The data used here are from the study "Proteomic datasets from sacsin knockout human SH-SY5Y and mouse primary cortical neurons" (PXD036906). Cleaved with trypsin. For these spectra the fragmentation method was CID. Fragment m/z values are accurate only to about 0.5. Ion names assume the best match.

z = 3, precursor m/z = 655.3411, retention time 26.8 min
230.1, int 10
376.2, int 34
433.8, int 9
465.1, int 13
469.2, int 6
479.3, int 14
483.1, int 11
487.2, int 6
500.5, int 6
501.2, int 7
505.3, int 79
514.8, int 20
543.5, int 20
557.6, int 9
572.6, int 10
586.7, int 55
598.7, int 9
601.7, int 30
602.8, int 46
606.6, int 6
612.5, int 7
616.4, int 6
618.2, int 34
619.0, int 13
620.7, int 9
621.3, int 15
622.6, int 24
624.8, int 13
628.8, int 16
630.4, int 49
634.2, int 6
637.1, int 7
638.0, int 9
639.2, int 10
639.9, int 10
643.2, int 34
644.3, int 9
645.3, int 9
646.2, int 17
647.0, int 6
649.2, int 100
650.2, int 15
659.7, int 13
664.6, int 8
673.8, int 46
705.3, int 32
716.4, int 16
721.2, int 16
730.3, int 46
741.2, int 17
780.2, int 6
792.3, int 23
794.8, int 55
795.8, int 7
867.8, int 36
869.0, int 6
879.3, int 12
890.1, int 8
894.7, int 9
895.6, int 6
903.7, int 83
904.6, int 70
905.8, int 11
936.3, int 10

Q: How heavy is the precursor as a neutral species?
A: 1963.001 Da, from (m/z − 1.00728) × 3.

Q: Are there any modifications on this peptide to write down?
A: Yes. On the peptide: a TMT 6/10/11-plex tag on the N-terminus, carbamidomethylation on C5, carbamidomethylation on C6 and a TMT 6/10/11-plex tag on K14.

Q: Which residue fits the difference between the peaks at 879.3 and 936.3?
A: Gap 57.0: glycine (G), residue mass 57.0.

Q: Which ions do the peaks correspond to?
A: 376.2 y(1); 469.2 y(7)(2+); 479.3 b(6)(2+); 483.1 b(2); 487.2 y(2)-18; 505.3 y(2); 514.8 b(7)(2+); 543.5 b(8)(2+); 586.7 b(9)(2+); 618.2 y(3); 619.0 y(3)+i; 621.3 b(10)-18(2+); 630.4 b(10)(2+); 637.1 b(4); 649.2 p-18(3+); 664.6 y(10)(2+) or b(11)-18(2+); 673.8 b(11)(2+); 705.3 y(4); 730.3 b(12)(2+); 741.2 y(12)(2+); 780.2 b(5)-17; 792.3 y(5); 794.8 b(13)(2+); 879.3 y(6); 936.3 y(7)

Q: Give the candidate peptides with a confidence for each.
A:
1. [TMT6plex]-PRPGC[Carbamidomethyl]C[Carbamidomethyl]AGSSSLEK[TMT6plex] - secure